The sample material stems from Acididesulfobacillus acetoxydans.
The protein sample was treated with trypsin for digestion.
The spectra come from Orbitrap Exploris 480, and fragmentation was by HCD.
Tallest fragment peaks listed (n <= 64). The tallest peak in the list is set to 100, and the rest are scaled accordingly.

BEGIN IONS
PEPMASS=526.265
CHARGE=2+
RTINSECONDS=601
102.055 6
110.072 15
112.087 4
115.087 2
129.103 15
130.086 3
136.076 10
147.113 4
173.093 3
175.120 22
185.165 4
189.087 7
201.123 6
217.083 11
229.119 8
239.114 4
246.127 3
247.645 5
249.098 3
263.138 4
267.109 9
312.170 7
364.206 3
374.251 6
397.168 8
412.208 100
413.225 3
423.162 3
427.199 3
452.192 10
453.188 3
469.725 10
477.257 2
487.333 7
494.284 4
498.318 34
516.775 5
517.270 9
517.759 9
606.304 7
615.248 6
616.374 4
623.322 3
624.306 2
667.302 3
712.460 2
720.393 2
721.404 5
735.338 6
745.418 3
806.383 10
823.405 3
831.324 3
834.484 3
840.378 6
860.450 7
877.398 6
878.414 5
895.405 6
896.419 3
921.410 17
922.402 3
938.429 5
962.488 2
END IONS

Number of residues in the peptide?
Its length is 8 residues.

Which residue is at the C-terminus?
Arginine, R.

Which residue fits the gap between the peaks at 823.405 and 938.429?
A difference of 115.024 is observed; it matches aspartate (D), residue mass 115.027.

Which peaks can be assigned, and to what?
175.120,y1 +R
494.284,y3 +YR
623.322,y4 +E
312.170,y4^2
823.405,y6 +AE
412.208,y6^2
938.429,y7 +D
469.725,y7^2
229.119,b2 +ID
877.398,b7
477.257,y3-NH3
606.304,y4-NH3
735.338,y5-NH3
806.383,y6-NH3
921.410,y7-NH3
201.123,a2
102.055,Imm-E
112.087,Imm-R-NH3
136.076,Imm-Y

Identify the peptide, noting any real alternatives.
IDAEEYRR
How sure: high, 95%

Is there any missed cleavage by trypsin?
Total missed: 1 (after R7).

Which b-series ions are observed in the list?
b2 and b7.

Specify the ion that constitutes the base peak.
The annotation at m/z 412.208 is y6^2, which stands for the last 6 residues (AEEYRR), charge 2+.